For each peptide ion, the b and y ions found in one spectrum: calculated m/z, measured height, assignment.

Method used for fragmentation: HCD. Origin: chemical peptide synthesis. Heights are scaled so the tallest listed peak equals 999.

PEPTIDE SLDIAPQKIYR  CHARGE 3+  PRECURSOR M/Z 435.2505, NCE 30
  175.119|101 = y1
  201.123|718 = b2
  316.150|71 = b3
  338.182|61 = y2
  354.214|70 = y5(2+)
  402.740|999 = y6(2+)
  438.259|532 = y7(2+)
  451.266|104 = y3
  494.801|85 = y8(2+)
  552.314|529 = y9(2+)
  579.361|207 = y4
  608.856|34 = y10(2+)
  707.420|139 = y5
  804.473|742 = y6
  875.510|262 = y7

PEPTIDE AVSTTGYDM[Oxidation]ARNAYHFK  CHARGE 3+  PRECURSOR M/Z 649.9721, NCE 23
  147.113|51 = y1
  171.113|223 = b2
  258.145|48 = b3
  577.282|40 = y9(2+)
  634.796|30 = y10(2+)
  716.327|64 = y11(2+)
  744.838|224 = y12(2+)
  779.383|33 = y6
  795.352|267 = b8
  795.362|267 = y13(2+)
  845.886|155 = y14(2+)
  889.402|999 = y15(2+)

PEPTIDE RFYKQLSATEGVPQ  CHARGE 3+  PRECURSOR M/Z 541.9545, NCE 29
  147.076|168 = y1
  244.129|999 = y2
  304.177|10 = b2
  343.198|2 = y3
  362.200|3 = b5(2+)
  400.219|1 = y4
  418.742|3 = b6(2+)
  462.259|3 = b7(2+)
  467.240|27 = b3
  497.777|6 = b8(2+)
  529.262|2 = y5
  548.301|9 = b9(2+)
  579.312|2 = y11(2+)
  595.335|12 = b4
  612.822|9 = b10(2+)
  641.333|75 = b11(2+)
  690.867|22 = b12(2+)
  723.394|14 = b5
  739.394|1 = b13(2+)
  836.478|12 = b6
  923.510|6 = b7
  994.547|8 = b8
  1095.595|2 = b9
  1224.637|2 = b10
  1281.659|18 = b11

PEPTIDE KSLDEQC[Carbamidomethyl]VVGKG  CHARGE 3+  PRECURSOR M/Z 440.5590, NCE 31
  204.134|332 = y2
  216.134|53 = b2
  261.156|819 = y3
  310.165|63 = y6(2+)
  329.218|115 = b3
  351.177|57 = b6(2+)
  360.224|999 = y4
  431.192|84 = b7(2+)
  444.245|379 = b4
  459.293|363 = y5
  573.288|269 = b5
  619.323|275 = y6
  701.346|325 = b6
  861.377|184 = b7

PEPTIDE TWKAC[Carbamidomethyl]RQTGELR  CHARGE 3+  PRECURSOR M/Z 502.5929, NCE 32
  175.119|47 = y1
  244.137|2 = b4(2+)
  288.134|91 = b2
  288.203|136 = y2
  402.203|6 = b6(2+)
  416.229|2 = b3
  417.246|5 = y3
  430.241|15 = y7(2+)
  466.232|11 = b7(2+)
  474.267|19 = y4
  487.266|9 = b4
  510.256|70 = y8(2+)
  516.756|2 = b8(2+)
  545.267|3 = b9(2+)
  545.775|489 = y9(2+)
  575.315|15 = y5
  609.822|999 = y10(2+)
  666.330|4 = b11(2+)
  702.862|73 = y11(2+)
  703.373|68 = y6
  931.457|36 = b7

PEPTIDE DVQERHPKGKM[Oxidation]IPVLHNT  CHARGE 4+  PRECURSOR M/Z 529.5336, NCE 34
  120.066|138 = y1
  215.103|186 = b2
  234.108|193 = y2
  340.690|999 = y6(2+)
  343.161|88 = b3
  371.167|780 = y3
  383.186|179 = b6(2+)
  392.548|47 = b10(3+)
  431.712|9 = b7(2+)
  441.559|754 = b11(3+)
  450.924|46 = y12(3+)
  472.204|42 = b4
  479.254|677 = b12(3+)
  484.251|478 = y4
  495.759|207 = b8(2+)
  496.610|13 = y13(3+)
  511.605|85 = b13(3+)
  524.270|95 = b9(2+)
  544.628|99 = b14(3+)
  548.644|19 = y14(3+)
  563.308|54 = y10(2+)
  582.322|111 = b15(3+)
  583.320|226 = y5
  588.318|699 = b10(2+)
  591.658|24 = y15(3+)
  627.355|13 = y11(2+)
  628.009|113 = b16(3+)
  628.305|265 = b5
  634.344|63 = y16(3+)
  661.835|248 = b11(2+)
  666.023|16 = b17(3+)
  667.367|18 = y17(3+)
  675.882|23 = y12(2+)
  680.373|973 = y6
  718.377|184 = b12(2+)
  765.364|433 = b6
  793.457|29 = y7
  816.438|39 = b14(2+)
  862.417|12 = b7
  872.980|61 = b15(2+)
  990.512|29 = b8
  1047.533|14 = b9
  1175.628|9 = b10

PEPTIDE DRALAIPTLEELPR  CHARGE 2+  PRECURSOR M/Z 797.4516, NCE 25
  175.119|39 = y1
  272.135|45 = b2
  272.172|26 = y2
  343.172|11 = b3
  385.256|129 = y3
  514.298|90 = y4
  527.294|10 = b5
  540.806|9 = b10(2+)
  605.327|9 = b11(2+)
  640.378|56 = b6
  739.938|999 = y13(2+)
  951.562|10 = b9
  954.525|113 = y8
  1067.609|14 = y9
  1080.605|54 = b10
  1138.647|19 = y10
  1209.647|96 = b11
  1251.731|10 = y11
  1322.731|78 = b12
  1322.768|78 = y12

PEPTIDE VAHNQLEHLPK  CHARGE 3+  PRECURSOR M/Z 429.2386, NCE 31
  147.113|454 = y1
  171.113|234 = b2
  244.166|999 = y2
  247.658|107 = y4(2+)
  308.172|111 = b3
  357.250|176 = y3
  465.233|300 = b8(2+)
  489.772|105 = y8(2+)
  494.309|108 = y4
  521.775|173 = b9(2+)
  550.273|311 = b5
  558.301|270 = y9(2+)
  593.820|424 = y10(2+)
  623.351|152 = y5
  792.400|165 = b7

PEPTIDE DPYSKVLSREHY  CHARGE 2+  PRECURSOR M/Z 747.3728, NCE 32
  182.081|31 = y1
  213.087|259 = b2
  319.140|147 = y2
  376.150|205 = b3
  448.183|29 = y3
  452.238|5 = y7(2+)
  463.182|148 = b4
  516.285|69 = y8(2+)
  559.801|230 = y9(2+)
  591.277|57 = b5
  604.284|68 = y4
  641.333|211 = y10(2+)
  656.836|161 = b11(2+)
  689.859|999 = y11(2+)
  691.316|284 = y5
  803.430|25 = b7
  804.400|493 = y6
  903.468|500 = y7
  1031.563|228 = y8
  1046.563|11 = b9
  1118.595|374 = y9
  1175.605|22 = b10
  1281.659|54 = y10

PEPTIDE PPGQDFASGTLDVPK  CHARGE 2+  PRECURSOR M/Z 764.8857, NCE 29
  147.113|61 = y1
  244.166|999 = y2
  252.134|7 = b3
  343.234|148 = y3
  380.193|35 = b4
  458.261|25 = y4
  495.220|91 = b5
  571.345|7 = y5
  642.288|34 = b6
  713.325|81 = b7
  716.359|193 = y14(2+)
  729.414|21 = y7
  800.357|42 = b8
  816.446|34 = y8
  857.379|29 = b9
  887.483|30 = y9
  958.427|66 = b10
  1034.552|50 = y10
  1071.510|47 = b11
  1149.579|30 = y11
  1186.537|525 = b12
  1277.637|5 = y12
  1285.606|289 = b13
  1334.659|24 = y13
  1431.711|24 = y14

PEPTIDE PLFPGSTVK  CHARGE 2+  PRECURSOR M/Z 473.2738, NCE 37
  147.113|236 = y1
  211.144|999 = b2
  246.181|120 = y2
  294.671|106 = y6(2+)
  347.229|116 = y3
  358.213|91 = b3
  434.261|88 = y4
  455.265|15 = b4
  491.282|114 = y5
  588.335|863 = y6
  700.366|12 = b7
  735.404|336 = y7
  848.488|46 = y8

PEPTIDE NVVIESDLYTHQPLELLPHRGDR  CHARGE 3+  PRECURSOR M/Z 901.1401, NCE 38
  175.119|482 = y1
  214.119|999 = b2
  313.187|506 = b3
  347.167|73 = y3
  651.867|142 = y11(2+)
  737.380|66 = y6
  784.426|102 = y13(2+)
  834.950|150 = y14(2+)
  916.482|93 = y15(2+)
  963.548|36 = y8
  973.024|265 = y16(2+)
  1030.537|54 = y17(2+)
  1074.053|108 = y18(2+)
  1138.575|171 = y19(2+)
  1195.117|108 = y20(2+)
  1244.651|144 = y21(2+)
  1302.728|85 = y11

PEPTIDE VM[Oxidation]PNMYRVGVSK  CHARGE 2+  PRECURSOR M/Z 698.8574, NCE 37
  147.113|70 = y1
  234.145|126 = y2
  247.111|155 = b2
  390.235|30 = y4
  489.303|19 = y5
  527.279|9 = y9(2+)
  575.805|310 = y10(2+)
  645.404|18 = y6
  649.323|15 = y11(2+)
  808.468|111 = y7
  939.508|138 = y8
  1053.551|122 = y9
  1064.502|41 = b9
  1150.604|999 = y10